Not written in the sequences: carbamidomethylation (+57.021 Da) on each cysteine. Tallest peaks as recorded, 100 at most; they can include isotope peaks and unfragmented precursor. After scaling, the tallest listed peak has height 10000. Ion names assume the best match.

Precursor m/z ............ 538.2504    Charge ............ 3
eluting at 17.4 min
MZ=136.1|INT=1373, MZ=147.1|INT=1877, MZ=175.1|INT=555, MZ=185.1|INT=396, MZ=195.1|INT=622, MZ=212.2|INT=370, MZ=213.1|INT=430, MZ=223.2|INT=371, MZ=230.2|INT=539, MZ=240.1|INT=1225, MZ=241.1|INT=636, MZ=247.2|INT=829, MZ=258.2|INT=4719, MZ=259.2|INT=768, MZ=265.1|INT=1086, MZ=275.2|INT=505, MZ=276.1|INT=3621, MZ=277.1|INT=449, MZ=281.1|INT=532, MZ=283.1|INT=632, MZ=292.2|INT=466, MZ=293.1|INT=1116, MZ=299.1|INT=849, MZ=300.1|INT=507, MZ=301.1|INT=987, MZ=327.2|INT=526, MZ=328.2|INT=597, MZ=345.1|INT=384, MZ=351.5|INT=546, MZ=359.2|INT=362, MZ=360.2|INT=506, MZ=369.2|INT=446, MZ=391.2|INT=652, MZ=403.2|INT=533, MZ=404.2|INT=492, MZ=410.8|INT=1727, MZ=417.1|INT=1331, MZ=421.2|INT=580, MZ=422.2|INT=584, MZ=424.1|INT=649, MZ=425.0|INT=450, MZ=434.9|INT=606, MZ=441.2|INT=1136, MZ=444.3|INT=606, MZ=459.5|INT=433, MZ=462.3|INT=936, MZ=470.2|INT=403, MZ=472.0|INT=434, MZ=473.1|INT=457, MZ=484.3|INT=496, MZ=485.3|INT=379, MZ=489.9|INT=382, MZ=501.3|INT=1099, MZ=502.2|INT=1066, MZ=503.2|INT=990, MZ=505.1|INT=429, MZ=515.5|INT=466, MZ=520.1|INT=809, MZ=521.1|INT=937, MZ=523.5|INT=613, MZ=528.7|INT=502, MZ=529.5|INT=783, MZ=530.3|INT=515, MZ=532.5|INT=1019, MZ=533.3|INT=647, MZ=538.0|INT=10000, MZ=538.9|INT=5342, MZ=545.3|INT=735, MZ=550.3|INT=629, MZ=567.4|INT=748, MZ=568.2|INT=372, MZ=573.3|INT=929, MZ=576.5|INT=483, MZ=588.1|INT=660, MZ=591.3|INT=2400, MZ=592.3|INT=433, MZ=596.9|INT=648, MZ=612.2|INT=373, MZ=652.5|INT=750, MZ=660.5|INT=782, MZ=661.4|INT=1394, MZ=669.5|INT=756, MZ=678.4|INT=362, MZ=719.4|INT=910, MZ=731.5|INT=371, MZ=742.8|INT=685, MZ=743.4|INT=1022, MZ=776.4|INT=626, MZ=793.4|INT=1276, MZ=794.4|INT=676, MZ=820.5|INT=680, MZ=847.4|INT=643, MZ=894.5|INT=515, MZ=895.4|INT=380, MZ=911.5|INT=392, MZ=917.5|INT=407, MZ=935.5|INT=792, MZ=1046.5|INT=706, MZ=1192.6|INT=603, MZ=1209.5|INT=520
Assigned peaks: 147.1 (y1 +K) | 276.1 (y2 +E) | 391.2 (y3 +D) | 462.3 (y4 +A) | 591.3 (y5 +E) | 719.4 (y6 +K) | 360.2 (y6 2+) | 820.5 (y7 +T) | 410.8 (y7 2+) | 935.5 (y8 +D) | 1192.6 (y10 +EQ) | 596.9 (y10 2+) | 742.8 (y12 2+ +YE) | 292.2 (b2 +KY) | 421.2 (b3 +E) | 550.3 (b4 +E) | 678.4 (b5 +Q) | 793.4 (b6 +D) | 894.5 (b7 +T) | 576.5 (b9 2+ +KE) | 612.2 (b10 2+ +A) | 669.5 (b11 2+ +D) | 258.2 (y2-H2O) | 573.3 (y5-H2O) | 275.2 (b2-NH3) | 403.2 (b3-H2O) | 533.3 (b4-NH3) | 661.4 (y11 2+ or b5-NH3) | 136.1 (immonium Y) | 592.3 (y5 13C) | 794.4 (b6 13C) | 895.4 (b7 13C)
Rank 1: KYEEQDTKEADEK
Est. probability: 99%
Modified residues: none
Source protein: Uncharacterized protein (TB927.1.4230, Q4GYF5)
Residues: 363-375
Stretches of unproven order: none

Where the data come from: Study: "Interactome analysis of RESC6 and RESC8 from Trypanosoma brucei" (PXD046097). The sample material stems from Trypanosoma brucei. Sample conditions: strain: procyclic form 29-13; material: mitochondrial extract; extract: streptavidin pulldown of biotinylated proteins; genotype: RESC6-TurboID, RESC14 RNAi. Digestion: trypsin. Spectra were acquired by HCD fragmentation; the instrument was Orbitrap Fusion Lumos. Fragment tolerance: 0.5 m/z.